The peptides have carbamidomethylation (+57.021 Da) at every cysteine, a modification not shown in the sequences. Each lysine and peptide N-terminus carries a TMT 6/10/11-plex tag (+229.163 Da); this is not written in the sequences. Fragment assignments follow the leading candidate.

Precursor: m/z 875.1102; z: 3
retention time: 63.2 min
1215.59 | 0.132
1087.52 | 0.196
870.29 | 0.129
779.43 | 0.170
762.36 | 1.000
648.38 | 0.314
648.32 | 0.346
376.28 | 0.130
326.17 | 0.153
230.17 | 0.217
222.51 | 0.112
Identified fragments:
230.17,cleaved tag
326.17,int(PLD)
376.28,y1
648.32,b4
648.38,y4
762.36,b5
779.43,y5
1087.52,b8
1215.59,b9
Proposed peptides:
  TGMENPLDQSTISLQMGTNK (probable, 90%)
Chemical formula: C104[13C]8H189N27[15N]2O38S2; Calculated mass: 2622.3399 Da; Precursor error: -11.9 ppm; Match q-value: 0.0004

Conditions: Organism of origin: Danio rerio. The sample: material: testis; time: 21 days exposure. Cleavage enzyme: trypsin. The mass spectrometer used for acquisition was Q Exactive.